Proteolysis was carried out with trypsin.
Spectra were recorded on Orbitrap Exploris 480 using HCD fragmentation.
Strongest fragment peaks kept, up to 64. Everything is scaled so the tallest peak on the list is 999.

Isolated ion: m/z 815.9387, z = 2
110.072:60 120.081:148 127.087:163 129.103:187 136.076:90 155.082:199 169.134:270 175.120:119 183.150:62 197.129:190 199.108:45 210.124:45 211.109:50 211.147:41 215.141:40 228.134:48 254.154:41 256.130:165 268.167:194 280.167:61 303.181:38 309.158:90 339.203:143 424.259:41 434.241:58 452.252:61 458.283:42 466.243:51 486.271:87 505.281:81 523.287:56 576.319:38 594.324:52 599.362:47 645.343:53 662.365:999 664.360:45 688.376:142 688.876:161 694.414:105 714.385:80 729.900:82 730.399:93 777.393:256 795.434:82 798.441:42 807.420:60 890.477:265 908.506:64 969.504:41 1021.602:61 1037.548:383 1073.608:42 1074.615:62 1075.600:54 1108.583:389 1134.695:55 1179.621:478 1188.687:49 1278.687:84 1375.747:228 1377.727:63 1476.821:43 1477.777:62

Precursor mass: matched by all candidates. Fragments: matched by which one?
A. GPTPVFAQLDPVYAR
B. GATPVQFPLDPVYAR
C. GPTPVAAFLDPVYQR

GPTPVAAFLDPVYQR, labeled C. Number of matched b and y ions: 8 for A, 1 for B and 18 for C.

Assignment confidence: near certain, 99%
Identified fragments: immonium F (120.081) | a2 (127.087) | immonium Y (136.076) | b2 (155.082) | PV-CO internal (169.134) | y1 (175.120) | PV internal (197.129) | PT internal (199.108) | a3 (228.134) | b3 (256.130) | PVA internal (268.167) | y2 (303.181) | PVAA internal (339.203) | a5 (424.259) | b5-H2O (434.241) | b5 (452.252) | y3 (466.243) | PVAAF internal (486.271) | b6-H2O (505.281) | b6 (523.287) | b7-H2O (576.319) | b7 (594.324) | PVAAFL internal (599.362) | y5-NH3 (645.343) | y5 (662.365) | y12 2+ (688.376) | y12 2+ iso1 (688.876) | y13-H2O 2+ (729.900) | y13-H2O 2+ iso1 (730.399) | y6 (777.393) | precursor-NH3 2+ (807.420) | y7 (890.477) | b10 (969.504) | y8 (1037.548) | y9 (1108.583) | y10 (1179.621) | y11 (1278.687) | y12 (1375.747)